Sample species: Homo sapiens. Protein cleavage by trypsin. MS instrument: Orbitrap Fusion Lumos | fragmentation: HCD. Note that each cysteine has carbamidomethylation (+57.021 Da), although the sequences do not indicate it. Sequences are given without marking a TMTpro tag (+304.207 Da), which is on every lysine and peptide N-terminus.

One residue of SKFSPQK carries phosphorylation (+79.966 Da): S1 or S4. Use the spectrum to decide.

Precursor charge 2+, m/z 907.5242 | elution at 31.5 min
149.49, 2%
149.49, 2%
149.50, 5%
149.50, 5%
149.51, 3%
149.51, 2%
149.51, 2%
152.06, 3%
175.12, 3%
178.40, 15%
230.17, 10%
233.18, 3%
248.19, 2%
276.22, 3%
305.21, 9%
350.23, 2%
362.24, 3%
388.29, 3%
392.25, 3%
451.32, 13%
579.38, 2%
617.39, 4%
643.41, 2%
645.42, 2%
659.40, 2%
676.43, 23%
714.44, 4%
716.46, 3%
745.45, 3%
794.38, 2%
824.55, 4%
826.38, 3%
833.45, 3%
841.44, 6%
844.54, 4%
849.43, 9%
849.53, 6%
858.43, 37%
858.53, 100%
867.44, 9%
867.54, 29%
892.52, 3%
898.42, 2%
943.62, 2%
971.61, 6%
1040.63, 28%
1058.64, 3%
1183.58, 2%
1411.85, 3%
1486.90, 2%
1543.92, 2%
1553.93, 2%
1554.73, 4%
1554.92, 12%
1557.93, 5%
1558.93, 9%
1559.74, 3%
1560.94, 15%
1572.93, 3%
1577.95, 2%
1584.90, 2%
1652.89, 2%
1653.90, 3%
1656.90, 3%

The ion evidence from b1 at 392.25, b2 at 824.55 and b3 at 971.61 matches a modified S4 and not a modification on S1. S4 is the site: SKFS[+79.9663]PQK.

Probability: 98%
Peak identities: cleaved tag = 305.21 | b1 = 392.25 | y1 = 451.32 | y2 = 579.38 | y3-17 = 659.40 | y3 = 676.43 | y4-98 = 745.45 | b2 = 824.55 | precursor-98^2 = 858.53 | y5-98 = 892.52 | a3 = 943.62 | b3 = 971.61 | b4-98 = 1040.63